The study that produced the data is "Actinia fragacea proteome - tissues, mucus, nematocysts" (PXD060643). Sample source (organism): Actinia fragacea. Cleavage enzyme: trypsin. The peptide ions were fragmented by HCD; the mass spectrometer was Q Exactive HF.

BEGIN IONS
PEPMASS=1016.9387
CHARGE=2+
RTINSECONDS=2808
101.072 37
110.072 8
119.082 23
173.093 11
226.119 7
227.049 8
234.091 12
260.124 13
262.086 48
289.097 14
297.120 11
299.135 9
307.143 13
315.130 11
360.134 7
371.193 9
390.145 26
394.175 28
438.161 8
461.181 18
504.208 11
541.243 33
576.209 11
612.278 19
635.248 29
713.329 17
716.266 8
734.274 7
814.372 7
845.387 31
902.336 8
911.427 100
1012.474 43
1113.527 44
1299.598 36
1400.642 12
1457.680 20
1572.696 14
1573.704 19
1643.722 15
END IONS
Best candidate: TC[Carbamidomethyl]QADGTWTTPTTAFSC[Carbamidomethyl]K, 99%
Error: -1.9 ppm
Intensity explained: 80%
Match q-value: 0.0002
Order taken from the database: T1-C2, C17-K18
Fragment ions:
mz,ion
101.072,imm Q
173.093,internal-TA
234.091,a2
262.086,b2
289.097,internal-C[Carbamidomethyl]Q
307.143,y2
315.130,internal-QAD
360.134,internal-C[Carbamidomethyl]QA
371.193,internal-PTTA
390.145,b3
394.175,y3
461.181,b4
541.243,y4
576.209,b5
612.278,y5
713.329,y6
716.266,b7-H2O
734.274,b7
814.372,y7
902.336,b8-H2O
911.427,y8
1012.474,y9
1113.527,y10
1299.598,y11
1400.642,y12
1457.680,y13
1572.696,y14
1573.704,y14 isotope
1643.722,y15